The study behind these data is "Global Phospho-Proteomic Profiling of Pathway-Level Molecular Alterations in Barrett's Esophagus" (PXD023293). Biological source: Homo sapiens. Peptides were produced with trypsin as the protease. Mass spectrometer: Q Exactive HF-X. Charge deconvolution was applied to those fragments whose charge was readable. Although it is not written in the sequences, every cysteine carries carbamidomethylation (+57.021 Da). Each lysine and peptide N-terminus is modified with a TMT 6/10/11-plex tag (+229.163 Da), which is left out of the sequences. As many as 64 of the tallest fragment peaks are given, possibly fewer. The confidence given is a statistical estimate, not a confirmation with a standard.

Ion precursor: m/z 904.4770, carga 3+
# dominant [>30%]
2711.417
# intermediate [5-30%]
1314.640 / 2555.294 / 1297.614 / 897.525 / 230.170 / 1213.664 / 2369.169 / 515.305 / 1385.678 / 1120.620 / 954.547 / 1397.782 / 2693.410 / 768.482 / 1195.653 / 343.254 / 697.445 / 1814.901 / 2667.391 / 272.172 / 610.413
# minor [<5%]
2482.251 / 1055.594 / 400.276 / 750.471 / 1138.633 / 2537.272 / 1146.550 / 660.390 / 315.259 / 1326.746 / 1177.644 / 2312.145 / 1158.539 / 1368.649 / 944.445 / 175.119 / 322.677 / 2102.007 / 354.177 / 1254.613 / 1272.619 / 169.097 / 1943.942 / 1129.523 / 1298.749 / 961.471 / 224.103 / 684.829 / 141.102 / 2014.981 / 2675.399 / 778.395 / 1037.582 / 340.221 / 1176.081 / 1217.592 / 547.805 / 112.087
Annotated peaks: 175.119 y1 +R | 272.172 y2 +P | 515.305 y4 +SR | 322.677 y5++ +E | 961.471 y8 +TSE | 1146.550 y10 +GQ | 1217.592 y11 +A | 1314.640 y12 +P | 1385.678 y13 +A | 778.395 y15++ +GL | 1814.901 y18 +GTT | 1943.942 y19 +E | 2014.981 y20 +A | 2102.007 y21 +S | 2312.145 y23 +PL | 2369.169 y24 +G | 343.254 b1 +L | 400.276 b2 +G | 610.413 b4 +PL | 697.445 b5 +S | 768.482 b6 +A | 897.525 b7 +E | 954.547 b8 +G | 1055.594 b9 +T | 1213.664 b11 +TG | 1326.746 b12 +L | 1397.782 b13 +A | 944.445 y8-NH3 | 1129.523 y10-NH3 | 1297.614 y12-NH3 | 1368.649 y13-NH3 | 684.829 y13-NH3++ | 1176.081 y24-H2O++ | 750.471 b6-H2O | 1037.582 b9-H2O | 1138.633 b10-H2O | 1195.653 b11-H2O | 315.259 a1 | 1298.749 a12 | 2711.417 prec | 141.102 int. AP-CO | 169.097 int. AP | 354.177 int. PAGQ | 112.087 immonium R-NH3 | 230.170 intact tag
Possible sequences:
1. LGPLSAEGTTGLAPAGQTSEESRPR | 99%
Modifications: only the fixed ones | Chemical formula: C111[13C]4H192N33[15N]O41 | Explained intensity: 82% | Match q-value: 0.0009